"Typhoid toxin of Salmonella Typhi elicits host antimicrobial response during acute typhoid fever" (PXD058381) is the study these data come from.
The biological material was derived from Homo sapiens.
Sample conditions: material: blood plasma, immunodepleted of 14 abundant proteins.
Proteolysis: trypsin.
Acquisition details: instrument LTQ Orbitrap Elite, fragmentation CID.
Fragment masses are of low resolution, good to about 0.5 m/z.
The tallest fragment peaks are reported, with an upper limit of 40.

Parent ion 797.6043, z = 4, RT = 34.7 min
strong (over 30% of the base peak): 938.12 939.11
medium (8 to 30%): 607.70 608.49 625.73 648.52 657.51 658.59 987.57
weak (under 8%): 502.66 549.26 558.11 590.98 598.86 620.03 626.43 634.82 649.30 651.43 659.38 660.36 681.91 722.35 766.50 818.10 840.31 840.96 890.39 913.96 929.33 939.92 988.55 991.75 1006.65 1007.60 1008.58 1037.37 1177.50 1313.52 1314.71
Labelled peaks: 766.50 y7, 938.12 y16(2+), 625.73 y16(3+), 607.70 b11(2+), 657.51 b12(2+) +V, 648.52 b12-18(2+), 987.57 y17(2+) or b9
Best candidate: HPYTGPSC[+57.0215]SQVVPVC[+57.0215]RPNPC[+57.0215]QN[+0.9840]GATC[+57.0215]SR
Confidence in the match: 0.35
Other candidates: none of these, probability 0.65
Observed mass: 3186.388 Da